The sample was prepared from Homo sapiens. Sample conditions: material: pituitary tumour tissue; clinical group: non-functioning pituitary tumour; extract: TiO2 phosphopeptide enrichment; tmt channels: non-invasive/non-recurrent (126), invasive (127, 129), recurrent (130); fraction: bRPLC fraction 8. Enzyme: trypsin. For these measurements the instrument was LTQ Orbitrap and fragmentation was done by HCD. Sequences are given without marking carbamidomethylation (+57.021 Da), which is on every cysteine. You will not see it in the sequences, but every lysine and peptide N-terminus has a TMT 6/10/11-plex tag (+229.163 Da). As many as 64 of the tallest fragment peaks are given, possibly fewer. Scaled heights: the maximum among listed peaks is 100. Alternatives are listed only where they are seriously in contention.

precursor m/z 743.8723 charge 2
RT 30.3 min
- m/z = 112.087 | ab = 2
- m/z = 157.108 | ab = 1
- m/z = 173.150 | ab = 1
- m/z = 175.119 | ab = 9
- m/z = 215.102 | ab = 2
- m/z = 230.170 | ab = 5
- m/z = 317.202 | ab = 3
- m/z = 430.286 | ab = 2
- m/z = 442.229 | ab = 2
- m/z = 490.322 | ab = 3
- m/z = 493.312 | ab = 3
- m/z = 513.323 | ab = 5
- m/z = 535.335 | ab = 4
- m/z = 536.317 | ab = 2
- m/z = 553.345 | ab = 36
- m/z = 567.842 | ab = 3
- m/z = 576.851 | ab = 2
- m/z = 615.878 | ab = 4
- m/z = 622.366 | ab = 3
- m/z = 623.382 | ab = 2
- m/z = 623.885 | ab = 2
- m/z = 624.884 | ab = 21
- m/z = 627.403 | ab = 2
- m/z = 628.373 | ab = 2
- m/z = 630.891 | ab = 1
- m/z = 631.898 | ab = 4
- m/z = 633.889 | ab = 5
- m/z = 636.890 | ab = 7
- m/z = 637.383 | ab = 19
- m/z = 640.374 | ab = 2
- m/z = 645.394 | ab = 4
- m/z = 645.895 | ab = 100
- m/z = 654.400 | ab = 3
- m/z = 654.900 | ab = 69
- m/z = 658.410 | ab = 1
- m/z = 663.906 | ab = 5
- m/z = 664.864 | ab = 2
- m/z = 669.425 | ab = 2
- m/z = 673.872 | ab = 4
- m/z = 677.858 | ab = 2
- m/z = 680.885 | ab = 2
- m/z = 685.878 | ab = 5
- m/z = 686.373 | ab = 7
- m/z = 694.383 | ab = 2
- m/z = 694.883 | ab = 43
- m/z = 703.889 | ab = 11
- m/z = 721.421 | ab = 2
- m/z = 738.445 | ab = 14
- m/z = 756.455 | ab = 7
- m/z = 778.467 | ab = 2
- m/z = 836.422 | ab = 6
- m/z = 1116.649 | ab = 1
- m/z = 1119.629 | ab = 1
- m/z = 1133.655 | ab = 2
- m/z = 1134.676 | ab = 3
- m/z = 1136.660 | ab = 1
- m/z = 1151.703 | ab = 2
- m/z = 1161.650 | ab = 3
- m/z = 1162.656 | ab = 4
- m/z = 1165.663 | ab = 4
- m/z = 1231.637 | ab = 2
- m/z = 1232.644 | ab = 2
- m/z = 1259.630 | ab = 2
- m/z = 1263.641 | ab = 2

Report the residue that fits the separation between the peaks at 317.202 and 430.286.
For a gap of 113.084, the match is leucine or isoleucine (L/I), with residue mass 113.084.

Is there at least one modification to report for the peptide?
Yes, this peptide has phosphorylation on T3 and phosphorylation on S5.

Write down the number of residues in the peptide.
Its length is 10 residues.

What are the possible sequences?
{"SLT[Phospho]RS[Phospho]PPAIR": 0.98}

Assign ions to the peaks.
112.087 = Imm-R-NH3 | 157.108 = y1-H2O | 175.119 = y1 | 230.170 = tag ion | 317.202 = b1 | 430.286 = b2 | 513.323 = b3-H3PO4 | 536.317 = y5-NH3 | 553.345 = y5 | 622.366 = y6-H3PO4 | 669.425 = b4-H3PO4 | 694.883 = precursor-H3PO4++ | 778.467 = y7-H3PO4 | 836.422 = b5-H3PO4

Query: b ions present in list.
b1 and b2.

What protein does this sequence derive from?
Serine/arginine repetitive matrix protein 2 (SRRM2, Q9UQ35), residues 2067 to 2076.

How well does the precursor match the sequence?
Error -0.6 ppm vs. calculated m/z 743.8727.

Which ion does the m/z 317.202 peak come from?
m/z 317.202, ion b1, the first residue (S), charge 1+.